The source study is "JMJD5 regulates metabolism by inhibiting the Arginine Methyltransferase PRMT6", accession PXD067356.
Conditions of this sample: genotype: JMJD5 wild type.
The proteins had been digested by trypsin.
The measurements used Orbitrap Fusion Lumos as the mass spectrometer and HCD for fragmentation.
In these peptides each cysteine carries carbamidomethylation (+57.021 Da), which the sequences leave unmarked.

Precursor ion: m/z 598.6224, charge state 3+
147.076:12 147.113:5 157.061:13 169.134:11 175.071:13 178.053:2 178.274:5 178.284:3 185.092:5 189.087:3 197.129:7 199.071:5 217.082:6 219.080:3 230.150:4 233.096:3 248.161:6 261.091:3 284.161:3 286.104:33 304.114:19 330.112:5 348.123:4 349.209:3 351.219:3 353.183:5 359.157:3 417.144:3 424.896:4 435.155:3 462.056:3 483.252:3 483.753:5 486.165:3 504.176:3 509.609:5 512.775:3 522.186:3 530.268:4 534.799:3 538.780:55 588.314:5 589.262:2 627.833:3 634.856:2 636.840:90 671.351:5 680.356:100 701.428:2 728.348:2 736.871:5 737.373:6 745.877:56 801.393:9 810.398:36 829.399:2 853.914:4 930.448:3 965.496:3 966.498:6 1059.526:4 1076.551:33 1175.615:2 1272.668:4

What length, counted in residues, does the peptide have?
It has 17 residues.

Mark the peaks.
[(147.076, "a2"), (147.113, "y1"), (157.061, "b2-H2O"), (169.134, "internal-PV-CO"), (175.071, "b2"), (185.092, "internal-SP"), (189.087, "internal-SE-CO"), (197.129, "internal-PV"), (199.071, "internal-SE-H2O"), (217.082, "internal-SE"), (219.080, "internal-MS"), (230.150, "y2-H2O"), (233.096, "internal-EM-CO"), (248.161, "y2"), (261.091, "internal-EM"), (284.161, "internal-SPV"), (286.104, "b3-H2O"), (304.114, "b3"), (330.112, "internal-SEM-H2O"), (348.123, "internal-SEM"), (349.209, "y3"), (417.144, "b4-H2O"), (435.155, "b4"), (504.176, "b5-H2O"), (522.186, "b5"), (530.268, "y10-NH3^2"), (538.780, "y10^2"), (588.314, "y11^2"), (627.833, "y12-H2O^2"), (636.840, "y12^2"), (671.351, "y13-H2O^2"), (680.356, "y13^2"), (736.871, "y14-H2O^2"), (737.373, "y14-H2O^2 M+1"), (745.877, "y14^2"), (801.393, "y15-H2O^2"), (810.398, "y15^2"), (853.914, "y16^2"), (1059.526, "y10-NH3"), (1076.551, "y10"), (1175.615, "y11"), (1272.668, "y12")]

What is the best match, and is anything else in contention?
- SSEMSPVPMRSAGQTTK (0.99)